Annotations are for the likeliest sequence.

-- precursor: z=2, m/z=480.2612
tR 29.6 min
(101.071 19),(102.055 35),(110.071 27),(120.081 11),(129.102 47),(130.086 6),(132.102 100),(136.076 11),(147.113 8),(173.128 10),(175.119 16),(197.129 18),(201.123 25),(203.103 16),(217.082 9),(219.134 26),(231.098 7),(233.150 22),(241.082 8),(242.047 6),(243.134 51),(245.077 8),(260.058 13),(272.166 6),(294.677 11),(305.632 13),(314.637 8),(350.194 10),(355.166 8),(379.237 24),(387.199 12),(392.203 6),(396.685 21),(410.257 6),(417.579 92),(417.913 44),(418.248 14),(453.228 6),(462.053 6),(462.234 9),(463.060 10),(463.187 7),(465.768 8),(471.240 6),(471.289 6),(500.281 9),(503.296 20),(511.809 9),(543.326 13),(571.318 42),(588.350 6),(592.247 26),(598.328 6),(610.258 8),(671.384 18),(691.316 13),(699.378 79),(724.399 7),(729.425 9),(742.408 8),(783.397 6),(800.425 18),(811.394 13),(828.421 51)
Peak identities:
101.071	Imm-Q
102.055	Imm-E
132.102	y1
203.103	a2
231.098	b2
243.134	y2-H2O
350.194	b6++
387.199	b3
500.281	b4
543.326	a5
571.318	b5
671.384	a6
699.378	b6
729.425	y6
800.425	a7
811.394	b7-NH3
828.421	b7
Likeliest peptide: TERLAQEL
Probability correct: 0.99
Next best: none in contention
Modifications: none
Elemental formula: C40H70N12O15
Calculated mass: 958.5084 Da
Error: -0.5 ppm
Intensity explained: 42%
Bond coverage: 6 of 7
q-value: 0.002
Protein: V-type proton ATPase 116 kDa subunit a 3 (TCIRG1, Q13488)
Protein's organism: Homo sapiens
Precursor neutral mass: 958.508 Da
Order taken from the database: T1-E2

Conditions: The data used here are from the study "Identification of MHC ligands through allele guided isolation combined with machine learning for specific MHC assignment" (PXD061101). The specimen is from Homo sapiens. Sample conditions: strain: LP-1; material: cell line MHC class I immunopeptides; extract: 35% acetonitrile C18 elution. Protease digestion: not performed. For these measurements the instrument was Q Exactive and fragmentation was done by HCD.